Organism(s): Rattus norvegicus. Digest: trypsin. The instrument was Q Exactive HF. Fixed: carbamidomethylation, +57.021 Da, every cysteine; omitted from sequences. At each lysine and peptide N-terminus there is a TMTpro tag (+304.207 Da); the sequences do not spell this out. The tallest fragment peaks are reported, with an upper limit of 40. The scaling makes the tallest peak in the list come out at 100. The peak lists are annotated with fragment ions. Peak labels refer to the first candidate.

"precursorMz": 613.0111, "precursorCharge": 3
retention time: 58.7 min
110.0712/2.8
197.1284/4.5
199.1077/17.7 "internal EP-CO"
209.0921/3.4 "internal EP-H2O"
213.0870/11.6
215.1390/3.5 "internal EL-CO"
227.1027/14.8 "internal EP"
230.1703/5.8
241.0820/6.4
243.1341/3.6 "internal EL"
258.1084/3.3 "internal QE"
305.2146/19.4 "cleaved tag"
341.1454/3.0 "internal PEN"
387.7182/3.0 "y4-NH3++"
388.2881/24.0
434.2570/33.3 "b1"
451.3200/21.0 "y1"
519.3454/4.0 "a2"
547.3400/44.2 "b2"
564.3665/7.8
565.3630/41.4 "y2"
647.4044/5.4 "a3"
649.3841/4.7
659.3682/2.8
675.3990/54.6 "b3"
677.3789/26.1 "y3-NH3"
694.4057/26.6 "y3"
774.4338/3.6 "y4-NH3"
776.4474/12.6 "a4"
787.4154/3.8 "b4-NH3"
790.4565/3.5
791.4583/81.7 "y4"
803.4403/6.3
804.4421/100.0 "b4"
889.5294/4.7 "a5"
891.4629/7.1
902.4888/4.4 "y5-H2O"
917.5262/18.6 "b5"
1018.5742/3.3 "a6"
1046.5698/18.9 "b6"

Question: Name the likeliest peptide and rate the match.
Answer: ELQELEPENK [very strong, 99%]

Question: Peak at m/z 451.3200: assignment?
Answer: m/z 451.3200 = y1; the last residue (K), charge 1+.

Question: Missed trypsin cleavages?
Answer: Missed sites: 0.

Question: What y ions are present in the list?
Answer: y1, y2, y3 and y4.

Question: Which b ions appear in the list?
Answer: b1, b2, b3, b4, b5 and b6.